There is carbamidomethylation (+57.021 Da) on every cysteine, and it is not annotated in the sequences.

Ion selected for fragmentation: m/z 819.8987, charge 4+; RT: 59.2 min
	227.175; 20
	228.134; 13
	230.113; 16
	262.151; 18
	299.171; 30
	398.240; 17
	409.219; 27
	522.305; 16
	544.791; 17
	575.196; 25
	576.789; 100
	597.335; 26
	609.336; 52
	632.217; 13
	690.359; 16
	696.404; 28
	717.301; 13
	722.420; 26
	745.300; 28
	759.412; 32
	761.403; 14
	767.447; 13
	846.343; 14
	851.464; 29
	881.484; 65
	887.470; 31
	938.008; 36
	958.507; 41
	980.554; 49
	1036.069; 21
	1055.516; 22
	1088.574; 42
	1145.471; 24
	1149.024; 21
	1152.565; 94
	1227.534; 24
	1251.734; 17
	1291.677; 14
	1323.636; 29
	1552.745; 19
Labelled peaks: 228.134 b3; 230.113 int(TQ); 262.151 y2; 299.171 b4; 398.240 b5; 409.219 y3; 522.305 y4; 544.791 y10-64^2; 575.196 int(PAMCD); 576.789 y10^2; 597.335 b7; 609.336 y5; 632.217 int(PAMCDG); 696.404 b8; 722.420 y6; 767.447 b9; 851.464 y7; 881.484 b11; 980.554 b12; 1055.516 y9; 1088.574 y10-64; 1149.024 y21^2; 1152.565 y10; 1323.636 y12; 1552.745 y14
Sequences that fit: {"AVGAVAQVAGGVPAMCDGITQGNPGM(ox)ELSLFSR": "high, 99%"}
Modifications: oxidation on M26
Molecular formula: C138H226N40O46S3
Calculated monoisotopic mass: 3275.5737 Da
Intensity explained: 70%
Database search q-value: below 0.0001
Source protein: Phosphogluconate dehydratase (edd1, Q0KCF2)
Residues the ladder does not order: A1-G3, A6-Q7, P13-I19, T20-Q21, G22-N23, G25-M26, S32-R33

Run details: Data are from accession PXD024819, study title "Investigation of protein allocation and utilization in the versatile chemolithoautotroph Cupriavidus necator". In terms of species, the sample is from Cupriavidus necator H16. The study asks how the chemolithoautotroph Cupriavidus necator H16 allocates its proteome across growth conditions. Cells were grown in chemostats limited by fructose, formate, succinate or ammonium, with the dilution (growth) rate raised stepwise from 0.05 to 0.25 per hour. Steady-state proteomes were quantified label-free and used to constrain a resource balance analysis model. Sample conditions: strain: H16 (DSM 428); genome: GCA_000009285.2; material: whole cells; setting: chemostat steady state; medium: minimal medium, ammonium limitation (fructose carbon source); dilution rate: 0.20 per hour. Protease for the digest: trypsin. MS/MS on Q Exactive HF, fragmentation by HCD.